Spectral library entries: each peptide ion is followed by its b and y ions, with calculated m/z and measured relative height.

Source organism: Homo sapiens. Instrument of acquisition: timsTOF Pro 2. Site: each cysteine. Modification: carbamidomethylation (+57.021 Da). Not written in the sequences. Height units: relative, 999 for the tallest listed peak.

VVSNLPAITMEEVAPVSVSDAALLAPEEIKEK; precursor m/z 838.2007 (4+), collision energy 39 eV
m/z 400.219 intensidad 247 "b4+"
m/z 436.740 intensidad 481 "y7++"
m/z 472.258 intensidad 123 "y8++"
m/z 513.303 intensidad 271 "b5+"
m/z 681.393 intensidad 530 "b7+"
m/z 775.420 intensidad 333 "y6+"
m/z 794.477 intensidad 136 "b8+"
m/z 850.459 intensidad 271 "y16++"
m/z 872.472 intensidad 629 "y7+"
m/z 895.525 intensidad 123 "b9+"
m/z 943.509 intensidad 432 "y8+"
m/z 948.520 intensidad 999 "y18++"
m/z 984.038 intensidad 333 "y19++"
m/z 1026.565 intensidad 740 "b10+"
m/z 1033.573 intensidad 999 "y20++"
m/z 1098.094 intensidad 604 "y21++"
m/z 1169.678 intensidad 247 "y10+"
m/z 1240.715 intensidad 333 "y11+"
m/z 1284.650 intensidad 395 "b12+"
m/z 1311.752 intensidad 284 "y12+"
m/z 1426.779 intensidad 123 "y13+"
m/z 1532.810 intensidad 136 "y29++"

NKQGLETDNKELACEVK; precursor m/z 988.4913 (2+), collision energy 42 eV
m/z 371.204 intensidad 655 "b3+"
m/z 535.254 intensidad 393 "y4+"
m/z 541.309 intensidad 999 "b5+"
m/z 606.292 intensidad 590 "y5+"
m/z 670.352 intensidad 802 "b6+"
m/z 976.513 intensidad 672 "y8+"
m/z 1000.469 intensidad 475 "b9+"
m/z 1090.556 intensidad 410 "y9+"
m/z 1306.631 intensidad 377 "y11+"

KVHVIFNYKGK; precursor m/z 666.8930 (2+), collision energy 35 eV
m/z 332.229 intensidad 384 "y3+"
m/z 365.230 intensidad 353 "b3+"
m/z 464.298 intensidad 692 "b4+"
m/z 495.293 intensidad 492 "y4+"
m/z 577.382 intensidad 599 "b5+"
m/z 609.336 intensidad 307 "y5+"
m/z 724.450 intensidad 522 "b6+"
m/z 756.404 intensidad 968 "y6+"
m/z 838.493 intensidad 707 "b7+"
m/z 869.488 intensidad 845 "y7+"
m/z 968.556 intensidad 430 "y8+"
m/z 1001.557 intensidad 999 "b8+"
m/z 1105.615 intensidad 799 "y9+"
m/z 1186.673 intensidad 154 "b10+"
m/z 1204.684 intensidad 415 "y10+"

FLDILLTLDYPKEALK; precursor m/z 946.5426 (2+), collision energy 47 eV
m/z 261.160 intensidad 635 "b2+"
m/z 331.234 intensidad 999 "y3+"
m/z 376.187 intensidad 681 "b3+"
m/z 489.271 intensidad 576 "b4+"
m/z 588.372 intensidad 294 "y5+"
m/z 602.355 intensidad 999 "b5+"
m/z 685.424 intensidad 118 "y6+"
m/z 715.439 intensidad 329 "b6+"
m/z 848.488 intensidad 447 "y7+"
m/z 963.515 intensidad 294 "y8+"
m/z 1044.598 intensidad 282 "b9+"
m/z 1076.599 intensidad 129 "y9+"
m/z 1177.646 intensidad 317 "y10+"
m/z 1290.730 intensidad 940 "y11+"
m/z 1403.814 intensidad 470 "y12+"

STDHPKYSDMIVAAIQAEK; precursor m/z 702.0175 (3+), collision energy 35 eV
m/z 347.193 intensidad 380 "y3+"
m/z 415.196 intensidad 343 "b7++"
m/z 415.243 intensidad 576 "y8++"
m/z 441.173 intensidad 141 "b4+"
m/z 458.712 intensidad 61 "b8++"
m/z 475.251 intensidad 61 "y4+"
m/z 516.225 intensidad 515 "b9++"
m/z 537.305 intensidad 239 "y10++"
m/z 538.226 intensidad 141 "b5+"
m/z 581.745 intensidad 539 "b10++"
m/z 588.335 intensidad 141 "y5+"
m/z 638.287 intensidad 717 "b11++"
m/z 659.372 intensidad 999 "y6+"
m/z 666.321 intensidad 165 "b6+"
m/z 730.409 intensidad 539 "y7+"
m/z 758.859 intensidad 190 "b14++"
m/z 815.401 intensidad 227 "b15++"
m/z 829.478 intensidad 552 "y8+"
m/z 916.416 intensidad 129 "b8+"
m/z 942.562 intensidad 221 "y9+"
m/z 1031.443 intensidad 325 "b9+"
m/z 1073.602 intensidad 251 "y10+"
m/z 1162.483 intensidad 306 "b10+"
m/z 1275.567 intensidad 178 "b11+"
m/z 1275.661 intensidad 282 "y12+"

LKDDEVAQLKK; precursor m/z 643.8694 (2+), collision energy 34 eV
m/z 242.186 intensidad 291 "b2+"
m/z 275.208 intensidad 500 "y2+"
m/z 357.213 intensidad 139 "b3+"
m/z 388.292 intensidad 153 "y3+"
m/z 472.240 intensidad 166 "b4+"
m/z 516.350 intensidad 569 "y4+"
m/z 587.388 intensidad 319 "y5+"
m/z 601.283 intensidad 638 "b5+"
m/z 686.456 intensidad 763 "y6+"
m/z 700.351 intensidad 694 "b6+"
m/z 771.388 intensidad 139 "b7+"
m/z 815.499 intensidad 333 "y7+"
m/z 899.447 intensidad 708 "b8+"
m/z 930.525 intensidad 652 "y8+"
m/z 1012.531 intensidad 444 "b9+"
m/z 1045.552 intensidad 999 "y9+"
m/z 1140.626 intensidad 555 "b10+"
m/z 1173.647 intensidad 319 "y10+"

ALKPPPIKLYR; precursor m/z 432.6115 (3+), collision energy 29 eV
m/z 313.223 intensidad 137 "b3+"
m/z 338.182 intensidad 300 "y2+"
m/z 395.253 intensidad 487 "y6++"
m/z 410.276 intensidad 312 "b4+"
m/z 443.779 intensidad 624 "y7++"
m/z 451.266 intensidad 325 "y3+"
m/z 492.305 intensidad 737 "y8++"
m/z 507.329 intensidad 575 "b5+"
m/z 579.361 intensidad 999 "y4+"
m/z 692.445 intensidad 861 "y5+"
m/z 789.498 intensidad 999 "y6+"
m/z 886.551 intensidad 337 "y7+"
m/z 983.604 intensidad 549 "y8+"

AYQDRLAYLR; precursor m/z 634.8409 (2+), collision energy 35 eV
m/z 288.203 intensidad 270 "y2+"
m/z 363.166 intensidad 458 "b3+"
m/z 451.266 intensidad 104 "y3+"
m/z 522.303 intensidad 114 "y4+"
m/z 635.388 intensidad 999 "y5+"
m/z 747.378 intensidad 479 "b6+"
m/z 818.416 intensidad 270 "b7+"
m/z 981.479 intensidad 437 "b8+"
m/z 1094.563 intensidad 354 "b9+"

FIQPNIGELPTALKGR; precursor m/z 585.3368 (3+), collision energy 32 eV
m/z 232.140 intensidad 165 "y2+"
m/z 261.160 intensidad 210 "b2+"
m/z 272.682 intensidad 323 "y5++"
m/z 360.235 intensidad 526 "y3+"
m/z 371.732 intensidad 999 "y7++"
m/z 389.218 intensidad 398 "b3+"
m/z 428.274 intensidad 195 "y8++"
m/z 473.319 intensidad 481 "y4+"
m/z 492.795 intensidad 481 "y9++"
m/z 521.306 intensidad 203 "y10++"
m/z 544.357 intensidad 278 "y5+"
m/z 577.848 intensidad 338 "y11++"
m/z 645.404 intensidad 533 "y6+"
m/z 683.396 intensidad 225 "y13++"
m/z 742.457 intensidad 841 "y7+"
m/z 747.425 intensidad 518 "y14++"
m/z 855.541 intensidad 503 "y8+"
m/z 984.584 intensidad 368 "y9+"
m/z 1012.546 intensidad 75 "b9+"
m/z 1041.605 intensidad 421 "y10+"
m/z 1154.689 intensidad 376 "y11+"
m/z 1268.732 intensidad 75 "y12+"
m/z 1365.785 intensidad 180 "y13+"

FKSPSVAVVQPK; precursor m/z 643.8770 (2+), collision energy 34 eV
m/z 276.171 intensidad 333 "b2+"
m/z 363.203 intensidad 999 "b3+"
m/z 471.293 intensidad 583 "y4+"
m/z 570.361 intensidad 229 "y5+"
m/z 641.398 intensidad 500 "y6+"
m/z 924.551 intensidad 687 "y9+"
m/z 1011.583 intensidad 229 "y10+"